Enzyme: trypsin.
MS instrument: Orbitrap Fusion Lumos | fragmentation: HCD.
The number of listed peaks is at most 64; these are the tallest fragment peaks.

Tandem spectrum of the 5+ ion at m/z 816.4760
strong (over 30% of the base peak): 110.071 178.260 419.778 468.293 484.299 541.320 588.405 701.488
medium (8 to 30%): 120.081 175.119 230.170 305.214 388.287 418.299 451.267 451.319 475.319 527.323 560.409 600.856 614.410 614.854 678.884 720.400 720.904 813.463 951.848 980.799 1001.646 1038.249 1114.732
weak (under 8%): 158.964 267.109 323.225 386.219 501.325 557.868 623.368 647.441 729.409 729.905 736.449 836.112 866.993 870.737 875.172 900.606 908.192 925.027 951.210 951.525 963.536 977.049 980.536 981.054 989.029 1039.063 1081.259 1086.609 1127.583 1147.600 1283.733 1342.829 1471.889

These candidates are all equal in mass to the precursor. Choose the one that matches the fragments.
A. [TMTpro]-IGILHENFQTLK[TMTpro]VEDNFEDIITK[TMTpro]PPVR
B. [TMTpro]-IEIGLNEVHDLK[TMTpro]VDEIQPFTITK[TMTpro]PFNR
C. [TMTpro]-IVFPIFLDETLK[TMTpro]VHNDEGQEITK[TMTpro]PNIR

[TMTpro]-IGILHENFQTLK[TMTpro]VEDNFEDIITK[TMTpro]PPVR (A). Matched b and y ions stand at 23 for A, 2 for B and 2 for C.

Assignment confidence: 90%
Ion assignments: 175.119 (y(1)), 468.293 (y(4)), 1001.646 (y(6)), 501.325 (y(6)++), 1114.732 (y(7)), 557.868 (y(7)++), 614.410 (y(8)++), 1342.829 (y(9)), 1471.889 (y(10)), 736.449 (y(10)++), 866.993 (y(12)++), 989.029 (y(14)++), 908.192 (y(18)+++), 418.299 (b(1)), 475.319 (b(2)), 588.405 (b(3)), 701.488 (b(4)), 419.778 (b(5)++), 484.299 (b(6)++), 541.320 (b(7)++), 614.854 (b(8)++), 678.884 (b(9)++), 729.409 (b(10)++), 451.267 (y(4)-NH3), 720.400 (b(10)-H2O++), 560.409 (a(3)), 267.109 (HE internal), 647.441 (TLK[TMTpro] internal), 110.071 (Imm-H), 120.081 (Imm-F), 305.214 (intact tag), 720.904 (b(10)-H2O++ M+1), 729.905 (b(10)++ M+1)